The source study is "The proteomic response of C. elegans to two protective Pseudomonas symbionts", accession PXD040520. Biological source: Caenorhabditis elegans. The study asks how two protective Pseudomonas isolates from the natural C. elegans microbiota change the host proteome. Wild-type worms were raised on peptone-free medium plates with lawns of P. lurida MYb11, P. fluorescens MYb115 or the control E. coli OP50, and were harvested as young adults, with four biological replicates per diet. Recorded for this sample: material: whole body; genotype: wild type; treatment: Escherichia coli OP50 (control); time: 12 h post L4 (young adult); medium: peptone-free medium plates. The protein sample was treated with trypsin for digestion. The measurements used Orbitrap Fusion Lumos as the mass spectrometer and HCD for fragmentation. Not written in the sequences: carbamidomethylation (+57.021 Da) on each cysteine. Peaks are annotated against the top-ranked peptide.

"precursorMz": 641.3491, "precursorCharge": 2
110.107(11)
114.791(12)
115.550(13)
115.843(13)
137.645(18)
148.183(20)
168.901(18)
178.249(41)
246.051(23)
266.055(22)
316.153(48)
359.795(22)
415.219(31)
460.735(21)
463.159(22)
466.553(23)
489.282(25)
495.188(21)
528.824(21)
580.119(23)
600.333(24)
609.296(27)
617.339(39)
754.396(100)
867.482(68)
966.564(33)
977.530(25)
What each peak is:
489.282  y4
617.339  y5
754.396  y6
867.482  y7
966.564  y8
316.153  b3
415.219  b4
Best hit: SDIVLHQQVSR
Certainty: 99%
Modifications: none
Molecular formula: C54H92N18O18
Calculated mass: 1280.6837 Da
Precursor mass error: -0.0 ppm
Explained intensity: 45%
Cleavages seen: 5 of 10
Taxon: Caenorhabditis elegans
Residues the ladder does not order: S1-I3, Q8-R11